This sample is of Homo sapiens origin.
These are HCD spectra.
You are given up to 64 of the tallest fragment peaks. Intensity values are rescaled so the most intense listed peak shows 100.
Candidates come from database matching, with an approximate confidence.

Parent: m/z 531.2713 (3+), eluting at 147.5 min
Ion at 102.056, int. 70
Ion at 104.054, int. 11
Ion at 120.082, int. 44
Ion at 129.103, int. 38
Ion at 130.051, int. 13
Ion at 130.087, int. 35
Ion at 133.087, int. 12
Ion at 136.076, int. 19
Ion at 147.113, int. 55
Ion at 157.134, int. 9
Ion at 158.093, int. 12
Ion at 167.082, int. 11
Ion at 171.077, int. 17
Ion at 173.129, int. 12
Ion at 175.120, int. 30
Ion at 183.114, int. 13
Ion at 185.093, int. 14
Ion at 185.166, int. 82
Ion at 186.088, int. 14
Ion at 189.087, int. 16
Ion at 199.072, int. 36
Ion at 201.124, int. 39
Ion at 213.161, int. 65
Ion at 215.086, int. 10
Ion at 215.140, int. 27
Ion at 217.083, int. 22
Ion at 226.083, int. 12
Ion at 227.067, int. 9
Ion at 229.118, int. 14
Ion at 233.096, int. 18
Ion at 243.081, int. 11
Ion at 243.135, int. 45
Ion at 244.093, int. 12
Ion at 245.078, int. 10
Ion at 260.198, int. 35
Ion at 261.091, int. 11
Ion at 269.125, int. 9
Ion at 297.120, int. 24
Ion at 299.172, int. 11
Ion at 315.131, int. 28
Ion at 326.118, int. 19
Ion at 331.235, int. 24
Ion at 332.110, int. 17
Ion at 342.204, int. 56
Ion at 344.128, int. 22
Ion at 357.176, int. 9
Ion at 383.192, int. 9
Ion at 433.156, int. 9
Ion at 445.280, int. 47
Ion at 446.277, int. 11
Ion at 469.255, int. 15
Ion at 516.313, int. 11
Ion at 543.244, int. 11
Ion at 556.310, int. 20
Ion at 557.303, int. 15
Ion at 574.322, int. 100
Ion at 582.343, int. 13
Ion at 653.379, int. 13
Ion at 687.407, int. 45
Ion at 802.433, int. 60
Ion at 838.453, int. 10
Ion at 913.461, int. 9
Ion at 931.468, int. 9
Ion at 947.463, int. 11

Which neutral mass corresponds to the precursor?
1590.792 Da, i.e. (m/z − 1.00728) × 3.

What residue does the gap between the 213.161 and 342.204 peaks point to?
The two peaks differ by 129.043; this matches glutamate (E), residue mass 129.043.

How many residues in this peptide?
It contains 14 residues.

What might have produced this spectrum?
#1 VLEMTSEDLENALK 0.99

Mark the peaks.
immonium E 102.06 | immonium M 104.05 | y1-H2O 129.10 | y1-NH3 130.09 | y1 147.11 | int(NA-CO) 158.09 | int(TS-H2O) 171.08 | a2 185.17 | int(NA) 186.09 | int(TS) 189.09 | int(SE-H2O) 199.07 | int(DL-CO) 201.12 | b2 213.16 | int(MT-H2O) 215.09 | int(LE-CO) 215.14 | int(SE) 217.08 | int(EN-H2O) 226.08 | int(ED-H2O) 227.07 | int(DL) 229.12 | int(MT) 233.10 | int(EM-H2O) 243.08 | int(LE) 243.14 | int(EN) 244.09 | int(ED) 245.08 | y2 260.20 | int(EM) 261.09 | int(ENA-H2O) 297.12 | int(NAL) 299.17 | int(ENA) 315.13 | y3 331.24 | int(SED) 332.11 | b3 342.20 | int(LEN) 357.18 | int(TSED) 433.16 | y4 445.28 | y5-H2O 556.31 | y5 574.32 | y6 687.41 | y7 802.43 | y8-H2O 913.46

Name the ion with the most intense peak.
m/z 574.322: y5, the last 5 residues (ENALK), charge 1+.

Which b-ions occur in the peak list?
b2 and b3.